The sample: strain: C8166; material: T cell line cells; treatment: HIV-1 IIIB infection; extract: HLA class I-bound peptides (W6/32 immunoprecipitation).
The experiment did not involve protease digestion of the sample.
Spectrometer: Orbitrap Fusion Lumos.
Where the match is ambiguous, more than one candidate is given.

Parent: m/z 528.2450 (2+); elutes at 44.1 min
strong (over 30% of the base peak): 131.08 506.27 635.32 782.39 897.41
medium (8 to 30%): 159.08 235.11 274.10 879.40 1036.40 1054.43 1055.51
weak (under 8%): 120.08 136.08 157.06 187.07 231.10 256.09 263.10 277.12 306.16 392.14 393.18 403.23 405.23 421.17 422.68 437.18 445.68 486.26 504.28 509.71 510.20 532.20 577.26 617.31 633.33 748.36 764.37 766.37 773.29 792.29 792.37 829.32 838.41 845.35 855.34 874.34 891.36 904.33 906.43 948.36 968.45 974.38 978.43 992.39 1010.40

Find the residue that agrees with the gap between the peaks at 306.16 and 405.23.
The match is valine (V): gap 99.07, residue mass 99.07.

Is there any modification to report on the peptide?
No, nothing to report.

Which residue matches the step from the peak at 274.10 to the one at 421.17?
Gap of 147.07 observed, consistent with residue mass 147.07 for phenylalanine (F).

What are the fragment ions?
306.16 y2, 405.23 y3, 506.27 y4, 635.32 y5, 782.39 y6, 897.41 y7, 968.45 y8, 159.08 b2, 274.10 b3, 421.17 b4, 906.43 b8, 617.31 y5-H2O, 764.37 y6-H2O, 879.40 y7-H2O, 256.09 b3-H2O, 532.20 b5-H2O, 131.08 a2, 393.18 a4, 187.07 int(AD), 231.10 int(ET), 235.11 int(DF-CO), 263.10 int(DF), 277.12 int(FE), 392.14 int(DFE), 486.26 int(ETVR), 120.08 imm F

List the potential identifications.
{"SADFETVRM": "99%"}